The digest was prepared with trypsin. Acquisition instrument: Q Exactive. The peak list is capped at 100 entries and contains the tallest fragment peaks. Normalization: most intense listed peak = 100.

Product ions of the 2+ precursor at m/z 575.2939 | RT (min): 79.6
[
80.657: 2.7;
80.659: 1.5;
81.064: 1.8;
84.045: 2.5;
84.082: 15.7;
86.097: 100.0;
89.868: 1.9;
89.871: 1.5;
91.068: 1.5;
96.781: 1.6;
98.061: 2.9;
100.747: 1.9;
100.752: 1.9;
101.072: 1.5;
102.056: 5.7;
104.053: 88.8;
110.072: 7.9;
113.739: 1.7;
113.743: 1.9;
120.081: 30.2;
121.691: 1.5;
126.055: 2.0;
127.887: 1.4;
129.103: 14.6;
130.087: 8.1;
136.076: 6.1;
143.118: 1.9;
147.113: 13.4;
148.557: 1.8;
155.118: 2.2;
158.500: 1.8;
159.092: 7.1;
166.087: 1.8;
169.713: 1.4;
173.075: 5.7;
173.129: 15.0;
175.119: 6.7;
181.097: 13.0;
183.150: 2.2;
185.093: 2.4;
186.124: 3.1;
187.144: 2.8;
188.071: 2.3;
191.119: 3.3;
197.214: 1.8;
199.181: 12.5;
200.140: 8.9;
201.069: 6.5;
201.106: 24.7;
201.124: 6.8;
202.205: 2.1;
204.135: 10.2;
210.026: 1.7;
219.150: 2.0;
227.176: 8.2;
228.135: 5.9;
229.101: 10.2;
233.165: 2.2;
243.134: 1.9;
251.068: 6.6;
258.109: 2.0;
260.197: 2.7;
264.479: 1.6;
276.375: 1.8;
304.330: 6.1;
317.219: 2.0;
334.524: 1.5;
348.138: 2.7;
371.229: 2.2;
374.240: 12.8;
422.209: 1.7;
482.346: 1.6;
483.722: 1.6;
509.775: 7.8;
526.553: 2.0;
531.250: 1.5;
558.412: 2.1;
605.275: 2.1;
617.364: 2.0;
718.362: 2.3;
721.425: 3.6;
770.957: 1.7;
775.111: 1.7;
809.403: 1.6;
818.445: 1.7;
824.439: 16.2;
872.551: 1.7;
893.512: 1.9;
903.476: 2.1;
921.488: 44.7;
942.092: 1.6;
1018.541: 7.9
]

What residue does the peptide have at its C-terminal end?
K, lysine.

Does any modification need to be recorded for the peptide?
No modifications to list.

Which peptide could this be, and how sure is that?
  MPPCFSLGLGK (confidence 0.99)

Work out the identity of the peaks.
147.11 → y1
204.14 → y2
317.22 → y3
374.24 → y4
721.43 → y7
824.44 → y8
921.49 → y9
1018.54 → y10
509.78 → y10²⁺
229.10 → b2
129.10 → y1-H2O
130.09 → y1-NH3
186.12 → y2-H2O
903.48 → y9-H2O
201.11 → a2
173.08 → int(PC-CO)
173.13 → int(SL-CO)
201.07 → int(PC)
201.12 → int(SL)
228.14 → int(GLG)
348.14 → int(PCF)
371.23 → int(SLGL)
605.28 → int(PCFSLG)
84.08 → immonium K-NH3
86.10 → immonium L/I
104.05 → immonium M
120.08 → immonium F

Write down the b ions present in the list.
b2.

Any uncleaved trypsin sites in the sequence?
None.